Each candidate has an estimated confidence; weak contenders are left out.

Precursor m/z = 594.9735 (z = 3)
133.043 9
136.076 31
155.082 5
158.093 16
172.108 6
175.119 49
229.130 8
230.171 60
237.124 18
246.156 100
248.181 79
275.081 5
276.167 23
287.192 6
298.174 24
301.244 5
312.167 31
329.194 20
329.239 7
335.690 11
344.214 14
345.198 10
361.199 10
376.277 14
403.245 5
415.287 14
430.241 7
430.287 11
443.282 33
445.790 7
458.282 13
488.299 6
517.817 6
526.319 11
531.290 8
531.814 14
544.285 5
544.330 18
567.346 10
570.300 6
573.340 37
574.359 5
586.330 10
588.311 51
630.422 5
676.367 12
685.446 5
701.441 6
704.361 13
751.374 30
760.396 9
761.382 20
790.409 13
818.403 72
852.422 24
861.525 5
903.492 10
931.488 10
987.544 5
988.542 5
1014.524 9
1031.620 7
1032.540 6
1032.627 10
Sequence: [TMT6plex]-GGVTC[Carbamidomethyl]GGLTYGTTPGR
How sure: 0.99
Mods: a TMT 6/10/11-plex tag on the N-terminus and carbamidomethylation on C5 | Chemical formula: C72[13C]4H124N21[15N]O25S | Theoretical neutral mass: 1781.8933 Da | Intensity explained: 55% | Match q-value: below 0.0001 | Measured neutral mass: 1781.899 Da
Identified fragments:
  133.043 immonium C(cam)
  136.076 immonium Y
  155.082 internal PG
  158.093 y1-NH3
  175.119 y1
  230.171 tag ion
  275.081 internal C[Carbamidomethyl]GG
  287.192 b1
  312.167 y3-NH3
  329.194 y3
  344.214 b2
  415.287 a3
  430.241 y4
  443.282 b3
  526.319 b4-H2O
  531.290 y5
  544.330 b4
  570.300 y6-H2O
  588.311 y6
  676.367 a5
  704.361 b5
  751.374 y7
  761.382 b6
  790.409 a7
  818.403 b7
  852.422 y8
  903.492 a8
  931.488 b8
  1014.524 b9-H2O
  1032.540 b9

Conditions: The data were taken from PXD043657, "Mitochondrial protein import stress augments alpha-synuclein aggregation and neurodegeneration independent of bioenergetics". Sample species: Mus musculus. The sample: material: spinal cord, Triton X-100 insoluble fraction; extract: 0.5% Triton X-100 insoluble fraction. The enzyme used for digestion was trypsin. Analysis was carried out on Orbitrap Fusion Lumos.